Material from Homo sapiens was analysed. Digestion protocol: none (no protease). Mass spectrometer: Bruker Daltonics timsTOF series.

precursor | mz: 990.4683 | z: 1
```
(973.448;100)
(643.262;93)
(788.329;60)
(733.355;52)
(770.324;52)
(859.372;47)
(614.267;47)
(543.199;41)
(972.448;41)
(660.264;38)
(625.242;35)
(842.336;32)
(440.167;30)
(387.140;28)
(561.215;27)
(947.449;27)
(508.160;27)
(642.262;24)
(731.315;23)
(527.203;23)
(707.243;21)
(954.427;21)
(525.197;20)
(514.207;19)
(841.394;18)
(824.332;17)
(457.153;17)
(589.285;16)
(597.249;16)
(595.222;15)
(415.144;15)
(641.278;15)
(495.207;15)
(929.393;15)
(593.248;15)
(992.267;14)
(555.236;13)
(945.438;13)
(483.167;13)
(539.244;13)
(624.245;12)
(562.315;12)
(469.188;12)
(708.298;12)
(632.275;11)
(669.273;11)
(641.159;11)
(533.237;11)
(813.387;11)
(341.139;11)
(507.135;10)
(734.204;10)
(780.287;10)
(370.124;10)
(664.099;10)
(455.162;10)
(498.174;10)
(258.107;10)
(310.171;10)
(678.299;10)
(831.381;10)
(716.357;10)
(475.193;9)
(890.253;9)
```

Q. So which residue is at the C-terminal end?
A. Leucine or isoleucine [L/I].

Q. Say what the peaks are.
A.
258.107	b2
387.140	b3
457.153	b4-NH3
543.199	b5-H2O
561.215	b5
632.275	a6
642.262	b6-H2O
643.262	b6-NH3
660.264	b6
716.357	y7-NH3
733.355	y7
770.324	b7-H2O
788.329	b7
831.381	a8
841.394	b8-H2O
842.336	b8-NH3
859.372	b8
972.448	prec-H2O
973.448	prec-NH3

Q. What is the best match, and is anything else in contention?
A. QEESSVQAL (prob. 0.99)

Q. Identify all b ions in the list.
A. b2, b3, b5, b6, b7 and b8.